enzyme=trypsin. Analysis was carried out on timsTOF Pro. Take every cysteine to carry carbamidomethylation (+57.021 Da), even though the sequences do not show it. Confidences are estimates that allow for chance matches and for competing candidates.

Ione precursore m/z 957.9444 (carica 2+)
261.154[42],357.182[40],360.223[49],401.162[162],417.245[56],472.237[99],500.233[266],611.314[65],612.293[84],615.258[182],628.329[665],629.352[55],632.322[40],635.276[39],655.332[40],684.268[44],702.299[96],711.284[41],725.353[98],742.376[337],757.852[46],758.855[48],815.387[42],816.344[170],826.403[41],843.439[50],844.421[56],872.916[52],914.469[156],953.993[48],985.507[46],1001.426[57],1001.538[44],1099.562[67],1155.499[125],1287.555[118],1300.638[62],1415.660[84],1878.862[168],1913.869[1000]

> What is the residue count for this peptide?
Number of residues: 19.

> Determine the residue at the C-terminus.
Residue: lysine (K).

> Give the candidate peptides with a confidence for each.
DGLDVN[Deamidated]SNNAATNPNGVNK
Est. probability: 98%

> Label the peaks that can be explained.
[(261.15, "y2"), (360.22, "y3"), (417.25, "y4"), (742.38, "y7"), (843.44, "y8"), (914.47, "y9"), (985.51, "y10"), (1099.56, "y11"), (1300.64, "y13"), (1415.66, "y14"), (757.85, "y15^2+"), (815.39, "y16^2+"), (401.16, "b4"), (500.23, "b5"), (615.26, "b6"), (702.30, "b7"), (816.34, "b8"), (1001.43, "b10"), (1287.56, "b13"), (611.31, "y6-NH3"), (725.35, "y7-NH3"), (826.40, "y8-NH3"), (1155.50, "b12-H2O"), (472.24, "a5")]

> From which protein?
Outer membrane protein beta-barrel domain-containing protein (Fjoh_1311, A5FKD0), residues 264 to 282.